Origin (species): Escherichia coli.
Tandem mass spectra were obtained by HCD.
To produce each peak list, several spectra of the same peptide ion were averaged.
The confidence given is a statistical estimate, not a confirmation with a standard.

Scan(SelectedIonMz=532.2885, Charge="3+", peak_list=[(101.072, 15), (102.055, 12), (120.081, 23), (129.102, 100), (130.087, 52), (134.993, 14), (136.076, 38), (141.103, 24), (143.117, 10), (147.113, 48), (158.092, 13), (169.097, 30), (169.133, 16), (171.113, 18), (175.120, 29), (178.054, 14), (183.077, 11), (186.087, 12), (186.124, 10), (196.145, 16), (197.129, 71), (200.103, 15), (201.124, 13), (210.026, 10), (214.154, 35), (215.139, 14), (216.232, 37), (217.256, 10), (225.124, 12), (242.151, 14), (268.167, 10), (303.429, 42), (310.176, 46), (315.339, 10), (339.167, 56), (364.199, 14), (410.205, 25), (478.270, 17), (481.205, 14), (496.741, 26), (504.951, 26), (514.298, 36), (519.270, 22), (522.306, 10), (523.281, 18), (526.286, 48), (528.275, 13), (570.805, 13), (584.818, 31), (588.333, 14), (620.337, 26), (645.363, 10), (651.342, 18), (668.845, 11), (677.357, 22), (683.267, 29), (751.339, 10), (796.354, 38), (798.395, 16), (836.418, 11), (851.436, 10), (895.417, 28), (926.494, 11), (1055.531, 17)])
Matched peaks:
m/z 101.072: a1
m/z 102.055: E immonium
m/z 129.102: y1-H2O
m/z 130.087: y1-NH3
m/z 136.076: Y immonium
m/z 147.113: y1
m/z 158.092: internal NA-CO
m/z 186.087: internal NA
m/z 214.154: a2
m/z 225.124: b2-NH3
m/z 242.151: b2
m/z 310.176: y2
m/z 339.167: b3-NH3
m/z 410.205: b4-NH3
m/z 519.270: y8-H2O^2
m/z 522.306: b5-H2O
m/z 526.286: precursor-H2O^3
m/z 528.275: y8^2
m/z 584.818: y9^2
m/z 588.333: y10-CH4SO^2
m/z 620.337: y10^2
m/z 645.363: y11-CH4SO^2
m/z 651.342: b6-H2O
m/z 668.845: y11-NH3^2
m/z 677.357: y11^2
m/z 926.494: b8
Best hit: QLNALEKEM(ox)IVYK (firm)
Chemical formula: C71H119N17O22S | Share of listed intensity explained: 48% | Cleavages seen: 7 of 12 | Source protein: Thiol:disulfide interchange protein DsbC (dsbC, P0AEG6) | Organism: Escherichia coli | Residues whose order the peaks leave open: Q1-L2, E6-E8, M9-V11